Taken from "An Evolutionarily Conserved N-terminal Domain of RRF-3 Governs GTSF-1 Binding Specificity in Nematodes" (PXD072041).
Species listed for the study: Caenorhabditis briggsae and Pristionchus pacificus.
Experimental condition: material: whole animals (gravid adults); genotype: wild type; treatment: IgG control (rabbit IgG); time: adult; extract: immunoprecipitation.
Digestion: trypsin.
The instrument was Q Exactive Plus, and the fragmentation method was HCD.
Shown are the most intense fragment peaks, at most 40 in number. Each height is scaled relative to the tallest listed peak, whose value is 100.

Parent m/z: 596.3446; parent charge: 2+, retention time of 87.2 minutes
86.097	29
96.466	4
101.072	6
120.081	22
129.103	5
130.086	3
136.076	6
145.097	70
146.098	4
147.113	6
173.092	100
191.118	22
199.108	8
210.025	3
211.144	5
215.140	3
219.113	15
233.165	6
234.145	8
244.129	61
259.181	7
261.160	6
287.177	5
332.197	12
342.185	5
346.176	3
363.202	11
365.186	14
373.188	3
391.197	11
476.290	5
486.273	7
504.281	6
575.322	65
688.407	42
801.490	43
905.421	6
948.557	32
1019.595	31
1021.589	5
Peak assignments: 86.097 -> Imm-L/I, 120.081 -> Imm-F, 129.103 -> y1-H2O, 130.086 -> y1-NH3, 145.097 -> a2, 147.113 -> y1, 173.092 -> b2, 191.118 -> AF-CO internal, 211.144 -> LP internal, 219.113 -> AF internal, 233.165 -> FL-CO internal, 234.145 -> y2, 244.129 -> b3, 261.160 -> FL internal, 332.197 -> AFL internal, 342.185 -> PIM internal, 363.202 -> a4, 365.186 -> y3, 373.188 -> b4-H2O, 391.197 -> b4, 476.290 -> a5, 486.273 -> b5-H2O, 504.281 -> b5, 575.322 -> y5, 688.407 -> y6, 801.490 -> y7, 948.557 -> y8, 1019.595 -> y9
Peptide call: TAAFLLPIMSK 99%
Modifications: none | Formula: C56H94N12O14S | Monoisotopic mass: 1190.6733 Da | Bond coverage: 8 of 10 | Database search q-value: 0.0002 | Protein: RNA helicase (WBGene00100404, A0A2A6BNM1) | Protein's organism: Pristionchus pacificus | Precursor neutral mass: 1190.675 Da | Residues the ladder does not order: T1-A2, P7-I8